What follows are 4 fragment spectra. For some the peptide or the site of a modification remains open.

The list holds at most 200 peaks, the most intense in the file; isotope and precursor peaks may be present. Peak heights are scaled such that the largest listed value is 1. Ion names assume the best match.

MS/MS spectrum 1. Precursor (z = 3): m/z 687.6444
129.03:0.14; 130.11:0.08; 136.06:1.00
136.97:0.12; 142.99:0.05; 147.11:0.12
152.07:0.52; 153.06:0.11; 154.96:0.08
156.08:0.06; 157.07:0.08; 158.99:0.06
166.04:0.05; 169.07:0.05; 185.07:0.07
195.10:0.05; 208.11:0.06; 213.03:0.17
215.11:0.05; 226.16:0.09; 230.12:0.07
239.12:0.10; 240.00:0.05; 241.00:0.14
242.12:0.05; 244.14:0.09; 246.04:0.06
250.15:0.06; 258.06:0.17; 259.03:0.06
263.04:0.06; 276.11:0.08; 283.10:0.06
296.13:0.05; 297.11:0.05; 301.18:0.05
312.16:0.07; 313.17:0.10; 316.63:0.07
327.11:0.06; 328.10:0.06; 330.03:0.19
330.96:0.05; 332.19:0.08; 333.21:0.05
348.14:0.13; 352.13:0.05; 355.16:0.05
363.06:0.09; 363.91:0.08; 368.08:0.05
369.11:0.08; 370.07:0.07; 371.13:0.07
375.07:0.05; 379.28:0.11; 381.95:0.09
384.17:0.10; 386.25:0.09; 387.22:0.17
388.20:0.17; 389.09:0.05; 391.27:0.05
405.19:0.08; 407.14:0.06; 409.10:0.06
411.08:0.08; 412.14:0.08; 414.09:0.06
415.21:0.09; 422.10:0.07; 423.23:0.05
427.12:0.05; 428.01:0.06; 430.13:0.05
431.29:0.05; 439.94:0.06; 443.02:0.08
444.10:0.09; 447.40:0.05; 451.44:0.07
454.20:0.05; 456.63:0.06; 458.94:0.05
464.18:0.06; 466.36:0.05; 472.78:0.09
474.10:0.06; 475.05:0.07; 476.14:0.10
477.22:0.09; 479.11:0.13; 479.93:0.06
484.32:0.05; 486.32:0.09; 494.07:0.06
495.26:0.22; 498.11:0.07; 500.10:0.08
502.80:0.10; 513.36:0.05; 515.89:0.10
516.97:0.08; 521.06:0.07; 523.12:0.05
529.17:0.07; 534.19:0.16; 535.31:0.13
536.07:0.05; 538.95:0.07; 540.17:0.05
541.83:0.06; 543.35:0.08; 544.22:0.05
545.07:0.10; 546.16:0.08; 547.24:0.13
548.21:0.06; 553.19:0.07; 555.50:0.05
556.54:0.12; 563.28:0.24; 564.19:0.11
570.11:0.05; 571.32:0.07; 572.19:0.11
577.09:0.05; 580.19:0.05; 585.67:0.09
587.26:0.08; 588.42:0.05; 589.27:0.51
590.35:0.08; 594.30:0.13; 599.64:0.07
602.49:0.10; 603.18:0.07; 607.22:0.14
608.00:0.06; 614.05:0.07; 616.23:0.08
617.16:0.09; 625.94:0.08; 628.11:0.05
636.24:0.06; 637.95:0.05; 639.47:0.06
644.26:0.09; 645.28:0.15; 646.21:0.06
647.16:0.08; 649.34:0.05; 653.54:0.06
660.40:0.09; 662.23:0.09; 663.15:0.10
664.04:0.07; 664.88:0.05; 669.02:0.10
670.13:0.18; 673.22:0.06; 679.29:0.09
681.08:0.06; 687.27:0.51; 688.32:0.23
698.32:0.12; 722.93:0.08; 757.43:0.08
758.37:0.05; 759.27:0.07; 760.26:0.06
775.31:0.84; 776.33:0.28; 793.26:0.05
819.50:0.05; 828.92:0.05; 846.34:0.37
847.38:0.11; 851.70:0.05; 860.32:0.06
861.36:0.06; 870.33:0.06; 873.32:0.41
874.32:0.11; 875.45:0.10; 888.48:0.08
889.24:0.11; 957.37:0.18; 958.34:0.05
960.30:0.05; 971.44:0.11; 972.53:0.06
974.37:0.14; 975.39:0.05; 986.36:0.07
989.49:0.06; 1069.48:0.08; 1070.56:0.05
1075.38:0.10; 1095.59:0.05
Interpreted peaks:
147.11 y1 +K
276.11 y2 +E
405.19 y3 +E
534.19 y4 +E
662.23 y5 +Q
775.31 y6 +L
846.34 y7 +A
974.37 y8 +Q
1075.38 y9 +T
244.14 b2 +RS
407.14 b3 +Y
873.32 b7
986.36 b8 +I
258.06 y2-H2O
476.14 b4-H2O
495.26 b9-H3PO4++
129.03 a1 or y1-H2O
136.06 Imm-Y
776.33 y6 isotope
847.38 y7 isotope
874.32 b7 isotope
975.39 y8 isotope
Potential peptides:
1. RSYSS(ph)PDITQALQEEEK (80%)
2. RSYS(ph)SPDITQALQEEEK (10%)

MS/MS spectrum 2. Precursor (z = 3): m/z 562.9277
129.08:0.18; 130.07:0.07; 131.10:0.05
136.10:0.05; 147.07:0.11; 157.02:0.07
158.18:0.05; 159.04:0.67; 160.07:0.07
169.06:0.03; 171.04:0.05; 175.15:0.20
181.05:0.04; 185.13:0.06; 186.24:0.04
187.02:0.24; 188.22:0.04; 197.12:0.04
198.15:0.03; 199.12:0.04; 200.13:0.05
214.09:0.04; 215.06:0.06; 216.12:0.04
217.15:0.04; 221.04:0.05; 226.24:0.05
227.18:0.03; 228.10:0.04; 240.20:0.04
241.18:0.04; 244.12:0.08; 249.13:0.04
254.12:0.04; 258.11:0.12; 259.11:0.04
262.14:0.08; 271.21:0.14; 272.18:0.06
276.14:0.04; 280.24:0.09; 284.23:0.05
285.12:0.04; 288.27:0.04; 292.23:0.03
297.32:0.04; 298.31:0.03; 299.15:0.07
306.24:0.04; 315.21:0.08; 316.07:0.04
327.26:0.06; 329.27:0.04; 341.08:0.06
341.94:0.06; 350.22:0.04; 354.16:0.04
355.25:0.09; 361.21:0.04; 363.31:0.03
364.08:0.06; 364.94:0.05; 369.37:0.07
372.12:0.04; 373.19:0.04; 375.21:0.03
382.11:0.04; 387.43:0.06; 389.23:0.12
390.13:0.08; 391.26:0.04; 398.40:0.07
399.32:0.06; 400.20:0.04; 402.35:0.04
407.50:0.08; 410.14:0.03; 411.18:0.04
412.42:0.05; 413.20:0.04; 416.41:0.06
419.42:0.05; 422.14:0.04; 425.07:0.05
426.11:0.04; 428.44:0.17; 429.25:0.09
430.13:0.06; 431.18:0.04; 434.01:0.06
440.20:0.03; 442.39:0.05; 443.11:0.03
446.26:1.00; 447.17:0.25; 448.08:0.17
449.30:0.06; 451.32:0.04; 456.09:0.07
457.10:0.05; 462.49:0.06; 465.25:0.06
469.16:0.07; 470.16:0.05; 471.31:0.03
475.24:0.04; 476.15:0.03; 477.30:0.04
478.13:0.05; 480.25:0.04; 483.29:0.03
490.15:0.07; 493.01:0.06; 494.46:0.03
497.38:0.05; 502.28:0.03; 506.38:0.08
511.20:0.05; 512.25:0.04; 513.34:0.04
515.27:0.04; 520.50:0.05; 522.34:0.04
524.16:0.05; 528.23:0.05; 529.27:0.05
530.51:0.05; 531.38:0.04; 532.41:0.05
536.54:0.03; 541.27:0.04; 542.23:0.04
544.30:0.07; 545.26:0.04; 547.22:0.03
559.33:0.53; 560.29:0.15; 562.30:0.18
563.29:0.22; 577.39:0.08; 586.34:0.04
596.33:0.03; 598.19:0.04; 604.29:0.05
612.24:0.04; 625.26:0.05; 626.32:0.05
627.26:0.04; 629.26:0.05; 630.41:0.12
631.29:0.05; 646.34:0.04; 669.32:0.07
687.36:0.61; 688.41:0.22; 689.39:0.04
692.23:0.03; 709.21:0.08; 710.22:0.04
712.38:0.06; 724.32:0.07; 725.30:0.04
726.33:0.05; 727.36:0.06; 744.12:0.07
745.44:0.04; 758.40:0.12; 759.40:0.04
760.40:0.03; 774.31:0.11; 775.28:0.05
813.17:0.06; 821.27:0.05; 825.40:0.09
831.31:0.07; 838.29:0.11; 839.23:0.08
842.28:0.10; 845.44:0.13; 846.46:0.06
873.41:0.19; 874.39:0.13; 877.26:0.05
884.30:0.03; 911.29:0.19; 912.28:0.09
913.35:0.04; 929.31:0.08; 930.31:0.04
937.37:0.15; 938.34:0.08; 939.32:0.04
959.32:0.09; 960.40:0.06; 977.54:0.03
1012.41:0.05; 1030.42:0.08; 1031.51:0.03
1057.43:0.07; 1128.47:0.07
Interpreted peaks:
175.15 y1 +R
288.27 y2 +L
389.23 y3 +T
446.26 y4 +G
559.33 y5 +L
280.24 y5++
630.41 y6 +A
687.36 y7 +G
758.40 y8 +A
845.44 y9 +S
258.11 b2 +KE
425.07 b3 +S(ph)
842.28 b7
929.31 b8 +S
1057.43 b10 +AG
1128.47 b11 +A
528.23 b5-H3PO4
629.26 b6-H3PO4
315.21 b6-H3PO4++
831.31 b8-H3PO4
911.29 b8-H2O
959.32 b10-H3PO4
1030.42 b11-H3PO4
447.17 y4 isotope
560.29 y5 isotope
631.29 y6 isotope
688.41 y7 isotope
759.40 y8 isotope
846.46 y9 isotope
912.28 b8-H2O isotope
930.31 b8 isotope
1031.51 b11-H3PO4 isotope
Potential peptides:
1. KES(ph)SNTDSAGALGTLR (55%)
2. KESS(ph)NTDSAGALGTLR (40%)

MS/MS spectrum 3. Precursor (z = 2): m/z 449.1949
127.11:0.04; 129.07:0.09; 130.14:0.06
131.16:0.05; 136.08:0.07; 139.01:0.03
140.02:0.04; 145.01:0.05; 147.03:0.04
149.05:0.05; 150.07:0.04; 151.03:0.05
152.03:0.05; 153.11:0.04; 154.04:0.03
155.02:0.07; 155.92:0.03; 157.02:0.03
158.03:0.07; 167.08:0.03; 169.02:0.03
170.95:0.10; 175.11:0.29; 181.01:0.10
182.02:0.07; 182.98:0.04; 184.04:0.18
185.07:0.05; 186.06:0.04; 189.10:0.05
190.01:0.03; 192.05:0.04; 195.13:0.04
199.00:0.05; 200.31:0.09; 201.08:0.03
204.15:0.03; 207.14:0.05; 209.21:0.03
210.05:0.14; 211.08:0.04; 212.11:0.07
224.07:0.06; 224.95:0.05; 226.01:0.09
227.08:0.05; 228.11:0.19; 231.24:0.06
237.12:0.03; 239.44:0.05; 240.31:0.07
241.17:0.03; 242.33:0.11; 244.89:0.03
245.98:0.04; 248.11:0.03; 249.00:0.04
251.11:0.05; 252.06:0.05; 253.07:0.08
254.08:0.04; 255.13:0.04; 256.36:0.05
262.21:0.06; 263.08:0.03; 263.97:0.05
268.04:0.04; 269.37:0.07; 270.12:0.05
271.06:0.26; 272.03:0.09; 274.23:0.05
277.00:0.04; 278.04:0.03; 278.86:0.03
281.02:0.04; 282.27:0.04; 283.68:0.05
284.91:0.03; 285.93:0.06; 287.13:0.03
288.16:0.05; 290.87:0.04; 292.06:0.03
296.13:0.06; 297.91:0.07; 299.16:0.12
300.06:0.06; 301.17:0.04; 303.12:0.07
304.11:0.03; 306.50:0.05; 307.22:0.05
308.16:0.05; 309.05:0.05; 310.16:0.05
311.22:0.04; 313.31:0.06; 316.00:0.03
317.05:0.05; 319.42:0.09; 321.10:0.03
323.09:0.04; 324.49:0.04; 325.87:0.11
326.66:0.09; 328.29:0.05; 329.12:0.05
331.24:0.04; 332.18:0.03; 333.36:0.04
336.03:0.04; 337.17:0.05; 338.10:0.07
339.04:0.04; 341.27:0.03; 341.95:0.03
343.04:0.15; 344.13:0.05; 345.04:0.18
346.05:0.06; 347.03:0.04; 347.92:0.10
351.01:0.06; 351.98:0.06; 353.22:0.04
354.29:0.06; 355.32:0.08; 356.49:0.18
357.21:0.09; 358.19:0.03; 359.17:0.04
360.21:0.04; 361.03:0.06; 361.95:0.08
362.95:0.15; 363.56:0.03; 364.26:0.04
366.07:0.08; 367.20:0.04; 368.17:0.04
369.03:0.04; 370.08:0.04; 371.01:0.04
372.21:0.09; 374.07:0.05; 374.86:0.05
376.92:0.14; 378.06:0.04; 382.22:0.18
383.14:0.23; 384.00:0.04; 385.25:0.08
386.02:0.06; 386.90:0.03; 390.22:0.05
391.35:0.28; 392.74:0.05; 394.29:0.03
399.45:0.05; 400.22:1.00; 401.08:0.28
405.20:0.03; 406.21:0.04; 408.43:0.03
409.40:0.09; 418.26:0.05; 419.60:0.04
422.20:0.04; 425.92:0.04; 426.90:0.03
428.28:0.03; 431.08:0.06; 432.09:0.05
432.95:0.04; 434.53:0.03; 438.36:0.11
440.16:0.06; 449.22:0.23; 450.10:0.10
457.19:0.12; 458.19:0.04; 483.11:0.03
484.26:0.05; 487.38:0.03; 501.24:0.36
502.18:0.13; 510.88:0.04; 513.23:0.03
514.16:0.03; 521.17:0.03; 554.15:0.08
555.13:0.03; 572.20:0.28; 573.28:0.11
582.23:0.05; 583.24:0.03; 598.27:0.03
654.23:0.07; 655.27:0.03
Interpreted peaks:
175.11 y1 +R
303.12 y2 +Q
501.24 y4 +TP
572.20 y5 +A
382.22 y3-H2O
383.14 y3-NH3
228.11 b3-H3PO4
299.16 b4-H3PO4
384.00 y3-NH3 isotope
502.18 y4 isotope
573.28 y5 isotope
Potential peptides:
1. S(ph)GTATPQR (50%)
2. SGT(ph)ATPQR (45%)

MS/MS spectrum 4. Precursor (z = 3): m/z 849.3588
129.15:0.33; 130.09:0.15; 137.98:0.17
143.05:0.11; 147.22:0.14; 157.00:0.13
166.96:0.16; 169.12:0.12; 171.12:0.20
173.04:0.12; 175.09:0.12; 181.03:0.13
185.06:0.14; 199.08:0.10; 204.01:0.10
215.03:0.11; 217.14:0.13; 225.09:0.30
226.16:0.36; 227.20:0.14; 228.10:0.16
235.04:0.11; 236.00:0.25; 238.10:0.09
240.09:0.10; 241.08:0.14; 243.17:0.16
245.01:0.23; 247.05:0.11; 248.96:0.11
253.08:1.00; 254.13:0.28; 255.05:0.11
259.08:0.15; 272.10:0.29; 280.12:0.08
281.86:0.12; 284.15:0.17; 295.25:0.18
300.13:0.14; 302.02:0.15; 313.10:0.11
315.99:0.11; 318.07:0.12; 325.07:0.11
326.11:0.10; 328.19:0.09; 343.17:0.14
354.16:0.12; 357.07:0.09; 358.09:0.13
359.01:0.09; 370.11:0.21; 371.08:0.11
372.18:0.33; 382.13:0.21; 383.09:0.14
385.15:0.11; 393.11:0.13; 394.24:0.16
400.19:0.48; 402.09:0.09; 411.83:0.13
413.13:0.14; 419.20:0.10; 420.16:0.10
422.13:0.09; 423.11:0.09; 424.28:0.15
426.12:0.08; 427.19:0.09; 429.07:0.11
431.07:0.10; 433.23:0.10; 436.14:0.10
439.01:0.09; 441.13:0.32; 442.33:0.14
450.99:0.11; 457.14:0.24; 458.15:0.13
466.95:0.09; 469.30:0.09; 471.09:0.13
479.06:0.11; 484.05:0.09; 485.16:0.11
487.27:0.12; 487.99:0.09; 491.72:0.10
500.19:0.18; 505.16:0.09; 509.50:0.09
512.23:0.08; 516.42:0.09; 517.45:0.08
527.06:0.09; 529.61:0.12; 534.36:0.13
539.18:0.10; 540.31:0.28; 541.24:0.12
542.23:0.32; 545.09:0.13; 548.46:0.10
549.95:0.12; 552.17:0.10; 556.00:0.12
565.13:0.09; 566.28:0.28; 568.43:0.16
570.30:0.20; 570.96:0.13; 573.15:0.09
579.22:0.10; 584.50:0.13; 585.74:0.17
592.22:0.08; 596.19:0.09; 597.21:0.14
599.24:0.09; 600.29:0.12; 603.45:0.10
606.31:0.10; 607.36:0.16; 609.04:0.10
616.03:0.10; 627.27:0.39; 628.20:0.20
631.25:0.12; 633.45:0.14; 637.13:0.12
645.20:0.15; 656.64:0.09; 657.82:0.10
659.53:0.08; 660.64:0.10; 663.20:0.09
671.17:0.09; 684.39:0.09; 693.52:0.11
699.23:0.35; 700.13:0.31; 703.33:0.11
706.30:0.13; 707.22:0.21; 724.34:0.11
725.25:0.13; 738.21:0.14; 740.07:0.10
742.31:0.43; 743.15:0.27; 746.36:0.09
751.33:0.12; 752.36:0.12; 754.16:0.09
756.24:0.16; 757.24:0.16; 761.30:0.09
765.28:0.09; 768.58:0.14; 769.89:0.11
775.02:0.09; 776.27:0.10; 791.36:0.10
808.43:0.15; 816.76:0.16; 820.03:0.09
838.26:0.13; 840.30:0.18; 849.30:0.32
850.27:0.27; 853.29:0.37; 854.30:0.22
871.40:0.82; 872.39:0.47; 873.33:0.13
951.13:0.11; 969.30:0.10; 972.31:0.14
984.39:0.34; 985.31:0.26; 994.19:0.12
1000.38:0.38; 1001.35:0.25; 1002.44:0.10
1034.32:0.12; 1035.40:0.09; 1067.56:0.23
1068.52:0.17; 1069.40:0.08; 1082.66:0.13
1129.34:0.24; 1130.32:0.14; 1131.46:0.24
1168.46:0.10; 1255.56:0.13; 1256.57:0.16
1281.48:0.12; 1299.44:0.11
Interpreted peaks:
147.22 y1 +K
539.18 y4 +S(ph)PK
725.25 y6 +SV
840.30 y7 +D
969.30 y8 +E
253.08 b2 +DH
400.19 b3 +F
457.14 b4 +G
570.30 b5 +L
699.23 b6 +E
756.24 b7 +G
1000.38 b9 +DE
1129.34 b10 +E
129.15 y1-H2O
441.13 y4-H3PO4
540.31 y5-H3PO4
742.31 y7-H3PO4
984.39 y9-H3PO4
225.09 a2
372.18 y3 or a3
542.23 y9++ or a5
627.27 y6-H3PO4 or y17-H3PO4+++
871.40 b8 or y8-H3PO4
541.24 y5-H3PO4 isotope
743.15 y7-H3PO4 isotope
985.31 y9-H3PO4 isotope
1001.35 b9 isotope
1130.32 b10 isotope
Potential peptides:
1. DHFGLEGDEESTM(ox)LEDSVS(ph)PKK (98%)
Mass error: -0.9 ppm
Explained intensity: 27%

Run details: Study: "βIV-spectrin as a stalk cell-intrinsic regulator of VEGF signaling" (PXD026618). Sampled organism(s): Mus musculus. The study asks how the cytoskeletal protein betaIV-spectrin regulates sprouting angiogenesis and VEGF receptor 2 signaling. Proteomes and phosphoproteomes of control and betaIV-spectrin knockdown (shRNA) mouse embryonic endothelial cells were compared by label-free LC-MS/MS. The measurements were made on Orbitrap Fusion Lumos. MS2 resolution: low (0.5 m/z tolerance).